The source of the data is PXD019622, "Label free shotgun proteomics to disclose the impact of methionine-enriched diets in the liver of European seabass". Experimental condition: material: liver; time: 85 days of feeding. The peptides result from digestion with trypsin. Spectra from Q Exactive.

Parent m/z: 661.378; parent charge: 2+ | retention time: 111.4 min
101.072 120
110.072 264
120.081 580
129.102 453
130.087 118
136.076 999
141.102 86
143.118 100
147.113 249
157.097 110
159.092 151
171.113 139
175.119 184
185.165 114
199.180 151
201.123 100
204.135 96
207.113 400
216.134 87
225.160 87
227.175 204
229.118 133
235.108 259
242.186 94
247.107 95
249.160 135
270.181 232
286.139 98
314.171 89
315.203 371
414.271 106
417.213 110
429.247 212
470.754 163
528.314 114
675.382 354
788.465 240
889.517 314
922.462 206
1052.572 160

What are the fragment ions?
147.113 y1 +K
315.203 y3 +PA
429.247 y4 +N
528.314 y5 +V
675.382 y6 +F
788.465 y7 +I
889.517 y8 +T
1052.572 y9 +Y
157.097 b2 +VG
270.181 b3 +L
130.087 y1-NH3
201.123 y2-NH3
129.102 a2
242.186 a3
143.118 internal GL-CO
171.113 internal GL
120.081 F immonium
136.076 Y immonium

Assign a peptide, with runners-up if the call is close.
#1 VGLYTIFVNPAK	0.99

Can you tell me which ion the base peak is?
At m/z 136.076: Y immonium, corresponding to the immonium ion of tyrosine.